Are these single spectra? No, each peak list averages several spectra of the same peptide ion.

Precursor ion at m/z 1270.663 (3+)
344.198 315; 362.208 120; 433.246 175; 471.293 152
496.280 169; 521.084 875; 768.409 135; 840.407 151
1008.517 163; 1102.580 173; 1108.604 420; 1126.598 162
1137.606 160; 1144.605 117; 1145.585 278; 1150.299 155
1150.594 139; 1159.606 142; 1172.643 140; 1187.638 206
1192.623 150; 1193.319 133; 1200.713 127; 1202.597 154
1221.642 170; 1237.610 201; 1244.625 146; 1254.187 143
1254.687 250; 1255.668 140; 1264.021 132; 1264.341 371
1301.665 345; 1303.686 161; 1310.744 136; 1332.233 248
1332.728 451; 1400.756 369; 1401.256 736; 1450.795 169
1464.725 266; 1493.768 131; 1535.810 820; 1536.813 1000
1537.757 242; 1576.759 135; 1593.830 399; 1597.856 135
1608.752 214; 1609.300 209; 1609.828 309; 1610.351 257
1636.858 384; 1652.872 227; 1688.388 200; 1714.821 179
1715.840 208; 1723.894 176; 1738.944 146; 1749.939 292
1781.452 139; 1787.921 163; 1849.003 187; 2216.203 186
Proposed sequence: FTIAASFGN[Deamidated]VHGVYKPGN[Deamidated]VVLTPTILRDSQEYVSK
Conf.: very likely, 90%
Mods: deamidation on N9 and deamidation on N18
Formula: C174H269N43O53
Calculated mass: 3808.9676 Da
Bond coverage: 17 of 34
From protein: Fructose-bisphosphate aldolase class 2 (fbaA, P0AB71)
Location: 217-251
Taxon: Escherichia coli
Residues the ladder does not order: A5-S6, G8-N9, G12-V13, Y14-K15, P16-V19, P23-D28, S29-E31, Y32-K35
What each peak is:
344.198 315 [b3-H2O]; 362.208 120 [b3]; 433.246 175 [b4]; 471.293 152 [unknown]
496.280 169 [y4]; 521.084 875 [unknown]; 768.409 135 [y13 2+]; 840.407 151 [y7]
1008.517 163 [unknown]; 1102.580 173 [unknown]; 1108.604 420 [unknown]; 1126.598 162 [unknown]
1137.606 160 [unknown]; 1144.605 117 [unknown]; 1145.585 278 [unknown]; 1150.299 155 [unknown]
1150.594 139 [unknown]; 1159.606 142 [unknown]; 1172.643 140 [unknown]; 1187.638 206 [unknown]
1192.623 150 [unknown]; 1193.319 133 [unknown]; 1200.713 127 [unknown]; 1202.597 154 [unknown]
1221.642 170 [y34 3+]; 1237.610 201 [unknown]; 1244.625 146 [unknown]; 1254.187 143 [unknown]
1254.687 250 [y22 2+]; 1255.668 140 [unknown]; 1264.021 132 [unknown]; 1264.341 371 [unknown]
1301.665 345 [unknown]; 1303.686 161 [unknown]; 1310.744 136 [unknown]; 1332.233 248 [unknown]
1332.728 451 [y24 2+]; 1400.756 369 [unknown]; 1401.256 736 [y25 2+]; 1450.795 169 [y26 2+]
1464.725 266 [unknown]; 1493.768 131 [unknown]; 1535.810 820 [y13]; 1536.813 1000 [y28 2+]
1537.757 242 [unknown]; 1576.759 135 [b15-NH3]; 1593.830 399 [b15]; 1597.856 135 [unknown]
1608.752 214 [unknown]; 1609.300 209 [unknown]; 1609.828 309 [unknown]; 1610.351 257 [y29 2+]
1636.858 384 [y14]; 1652.872 227 [unknown]; 1688.388 200 [unknown]; 1714.821 179 [unknown]
1715.840 208 [unknown]; 1723.894 176 [unknown]; 1738.944 146 [unknown]; 1749.939 292 [y15]
1781.452 139 [y33 2+]; 1787.921 163 [unknown]; 1849.003 187 [y16]; 2216.203 186 [unknown]

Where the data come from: Sample from Escherichia coli. How were the ions fragmented? By HCD.